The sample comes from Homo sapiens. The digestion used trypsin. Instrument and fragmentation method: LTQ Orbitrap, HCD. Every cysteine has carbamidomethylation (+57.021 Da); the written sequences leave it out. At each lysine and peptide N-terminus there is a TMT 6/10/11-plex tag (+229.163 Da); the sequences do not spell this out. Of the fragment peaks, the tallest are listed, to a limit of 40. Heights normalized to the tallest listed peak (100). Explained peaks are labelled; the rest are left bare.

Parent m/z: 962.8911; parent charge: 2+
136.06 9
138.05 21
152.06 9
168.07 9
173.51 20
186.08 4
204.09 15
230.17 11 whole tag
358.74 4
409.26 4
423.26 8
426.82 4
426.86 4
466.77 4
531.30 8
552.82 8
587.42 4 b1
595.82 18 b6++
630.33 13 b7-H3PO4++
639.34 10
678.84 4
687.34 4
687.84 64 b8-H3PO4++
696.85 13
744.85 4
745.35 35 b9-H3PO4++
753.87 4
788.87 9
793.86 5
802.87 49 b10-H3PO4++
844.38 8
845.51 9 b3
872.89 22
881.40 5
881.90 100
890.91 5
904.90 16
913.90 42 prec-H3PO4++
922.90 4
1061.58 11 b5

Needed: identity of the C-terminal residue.
Glycine, i.e. G.

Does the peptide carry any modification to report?
Yes, the peptide has phosphorylation on S7 and oxidation on M11.

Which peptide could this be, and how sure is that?
KEESEES(+79.97)DDDM(+15.99)G
Conf.: confident, 99%
Runners-up: n/a

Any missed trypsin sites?
The number of missed sites is 1: after K1.

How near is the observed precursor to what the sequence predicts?
Expected m/z 962.8922; deviation -1.1 ppm.

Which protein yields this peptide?
Large ribosomal subunit protein P2 (RPLP2, P05387), residues 99 to 110 (other genes whose proteins hold it: 1).

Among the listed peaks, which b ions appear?
b1, b3, b5 and b6.